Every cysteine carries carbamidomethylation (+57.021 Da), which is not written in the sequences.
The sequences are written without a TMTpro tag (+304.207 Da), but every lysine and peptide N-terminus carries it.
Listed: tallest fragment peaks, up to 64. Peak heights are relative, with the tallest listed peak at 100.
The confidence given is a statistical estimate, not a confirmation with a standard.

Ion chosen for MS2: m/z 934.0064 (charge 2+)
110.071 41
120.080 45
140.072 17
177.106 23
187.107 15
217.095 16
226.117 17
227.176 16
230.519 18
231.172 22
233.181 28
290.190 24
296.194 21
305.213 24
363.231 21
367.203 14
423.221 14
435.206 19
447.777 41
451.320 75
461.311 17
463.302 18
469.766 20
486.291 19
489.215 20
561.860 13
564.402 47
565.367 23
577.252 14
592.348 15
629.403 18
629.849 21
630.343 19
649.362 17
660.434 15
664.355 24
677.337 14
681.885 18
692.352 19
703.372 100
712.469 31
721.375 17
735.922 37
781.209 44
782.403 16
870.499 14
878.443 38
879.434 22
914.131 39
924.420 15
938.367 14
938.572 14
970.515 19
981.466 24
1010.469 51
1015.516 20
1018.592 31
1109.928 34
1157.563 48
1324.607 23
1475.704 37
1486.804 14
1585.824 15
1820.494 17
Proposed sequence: WTGDNMFFIK
Certainty: confident
Mods: only the fixed ones; Molecular formula: C76[13C]14H133N15[15N]4O21S; Mass error: -0.7 ppm; Source protein: Oxidation resistance protein 1 (OXR1, Q8N573); Protein's organism: Homo sapiens
Assignments: 120.080 immonium F; 305.213 cleaved tag; 451.320 y1; 463.302 a1; 564.402 y2; 592.348 b2; 649.362 b3; 878.443 b5

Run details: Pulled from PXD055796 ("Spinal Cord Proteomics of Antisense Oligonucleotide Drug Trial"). Sample: Homo sapiens. Sample details: run type: fraction series; material: spinal cord tissue; extract: high-pH reversed-phase peptide fraction; fraction: 28. Digestion was done with trypsin. Which instrument and fragmentation? Orbitrap Astral and HCD.